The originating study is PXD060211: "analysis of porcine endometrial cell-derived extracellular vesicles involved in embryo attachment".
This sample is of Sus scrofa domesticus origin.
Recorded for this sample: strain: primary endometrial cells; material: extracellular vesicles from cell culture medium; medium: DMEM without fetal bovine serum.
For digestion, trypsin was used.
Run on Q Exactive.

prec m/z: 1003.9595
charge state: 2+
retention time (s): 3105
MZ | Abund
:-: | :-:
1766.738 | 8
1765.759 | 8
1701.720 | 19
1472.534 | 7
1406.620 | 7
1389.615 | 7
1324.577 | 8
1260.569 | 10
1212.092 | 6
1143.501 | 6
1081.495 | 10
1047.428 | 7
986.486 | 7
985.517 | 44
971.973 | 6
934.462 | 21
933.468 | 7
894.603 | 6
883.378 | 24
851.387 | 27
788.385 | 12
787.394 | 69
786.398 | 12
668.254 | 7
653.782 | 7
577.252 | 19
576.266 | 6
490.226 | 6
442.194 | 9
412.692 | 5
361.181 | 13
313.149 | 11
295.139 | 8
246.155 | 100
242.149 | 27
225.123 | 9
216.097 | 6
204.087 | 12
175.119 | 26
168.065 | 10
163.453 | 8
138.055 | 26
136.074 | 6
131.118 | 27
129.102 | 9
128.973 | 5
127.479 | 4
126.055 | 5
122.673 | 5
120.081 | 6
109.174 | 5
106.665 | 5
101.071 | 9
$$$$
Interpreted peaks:
175.119,y1 +R
246.155,y2 +A
361.181,y3 +N[+0.9840]
490.226,y4 +E
577.252,y5 +S
787.394,y7 +PI
934.462,y8 +F
1081.495,y9 +M[+15.9949]
1324.577,y11 +NE
1765.759,y15
883.378,y15^2
242.149,b2 +LQ
653.782,y11-H2O^2
1389.615,y12-CH4SO
851.387,y15-CH4SO^2
225.123,b2-NH3
216.097,int(SQ)
295.139,int(QPS-H2O)
313.149,int(QPS)
442.194,int(PSQE)
101.071,Imm-Q
120.081,Imm-F
Matches:
1. LQPSQENEM[+15.9949]FPISEN[+0.9840]AR (99%)
Mods: oxidation on M9 and deamidation on N15
Elemental formula: C84H131N23O32S
Calculated monoisotopic mass: 2005.9051 Da
Mass error: -0.3 ppm
Intensity explained: 58%
Backbone bonds with an ion: 10 of 16
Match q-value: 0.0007